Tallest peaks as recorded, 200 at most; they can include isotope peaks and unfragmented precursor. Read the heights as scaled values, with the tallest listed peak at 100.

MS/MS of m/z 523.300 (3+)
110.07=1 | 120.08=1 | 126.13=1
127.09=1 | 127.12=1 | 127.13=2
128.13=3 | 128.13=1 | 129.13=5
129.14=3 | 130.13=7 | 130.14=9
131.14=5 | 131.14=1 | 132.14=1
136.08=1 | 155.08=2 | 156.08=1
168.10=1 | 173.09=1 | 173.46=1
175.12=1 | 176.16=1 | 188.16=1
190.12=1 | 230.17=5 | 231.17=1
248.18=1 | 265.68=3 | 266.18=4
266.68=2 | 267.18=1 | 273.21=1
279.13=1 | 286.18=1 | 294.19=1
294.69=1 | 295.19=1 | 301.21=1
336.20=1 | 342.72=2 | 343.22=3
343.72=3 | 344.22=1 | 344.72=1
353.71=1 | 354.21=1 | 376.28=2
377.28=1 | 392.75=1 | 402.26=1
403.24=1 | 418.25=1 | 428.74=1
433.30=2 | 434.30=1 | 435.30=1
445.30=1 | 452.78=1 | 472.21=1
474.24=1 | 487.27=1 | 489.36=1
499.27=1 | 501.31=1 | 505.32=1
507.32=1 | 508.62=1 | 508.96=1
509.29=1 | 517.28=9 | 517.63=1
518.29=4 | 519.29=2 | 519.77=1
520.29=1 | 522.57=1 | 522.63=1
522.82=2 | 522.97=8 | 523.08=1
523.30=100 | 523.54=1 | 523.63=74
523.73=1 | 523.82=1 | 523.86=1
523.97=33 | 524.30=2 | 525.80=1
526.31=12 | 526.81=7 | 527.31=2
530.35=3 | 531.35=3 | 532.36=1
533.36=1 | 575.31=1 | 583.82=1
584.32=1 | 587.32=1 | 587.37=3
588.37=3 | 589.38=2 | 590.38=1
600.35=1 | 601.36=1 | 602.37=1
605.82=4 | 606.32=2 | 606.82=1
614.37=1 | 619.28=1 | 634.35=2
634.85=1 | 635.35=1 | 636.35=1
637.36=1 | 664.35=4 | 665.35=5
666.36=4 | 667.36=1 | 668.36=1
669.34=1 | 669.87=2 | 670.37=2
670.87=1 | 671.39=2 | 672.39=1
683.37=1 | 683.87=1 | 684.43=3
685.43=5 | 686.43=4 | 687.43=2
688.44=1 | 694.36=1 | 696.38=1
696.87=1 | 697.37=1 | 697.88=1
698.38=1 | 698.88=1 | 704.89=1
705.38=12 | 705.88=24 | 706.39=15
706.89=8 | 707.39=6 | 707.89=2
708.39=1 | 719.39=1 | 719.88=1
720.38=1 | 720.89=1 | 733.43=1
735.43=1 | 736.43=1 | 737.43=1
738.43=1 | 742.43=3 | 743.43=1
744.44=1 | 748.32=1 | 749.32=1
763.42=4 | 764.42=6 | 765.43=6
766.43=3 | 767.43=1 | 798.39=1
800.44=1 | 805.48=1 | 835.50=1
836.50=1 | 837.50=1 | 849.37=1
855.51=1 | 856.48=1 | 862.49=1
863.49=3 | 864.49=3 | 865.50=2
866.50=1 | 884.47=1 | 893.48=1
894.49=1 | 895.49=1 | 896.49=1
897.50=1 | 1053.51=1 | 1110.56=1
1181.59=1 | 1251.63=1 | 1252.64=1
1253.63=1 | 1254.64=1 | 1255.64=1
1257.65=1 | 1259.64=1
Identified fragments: nothing assigned
Call: unknown
Precursor neutral mass: 1566.878 Da

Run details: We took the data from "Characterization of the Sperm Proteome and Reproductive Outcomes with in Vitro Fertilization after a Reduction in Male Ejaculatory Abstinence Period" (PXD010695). Biological source: Homo sapiens. The sample: material: sperm from semen; clinical group: normal. Proteolysis was carried out with trypsin. MS instrument: Orbitrap Fusion | fragmentation: HCD.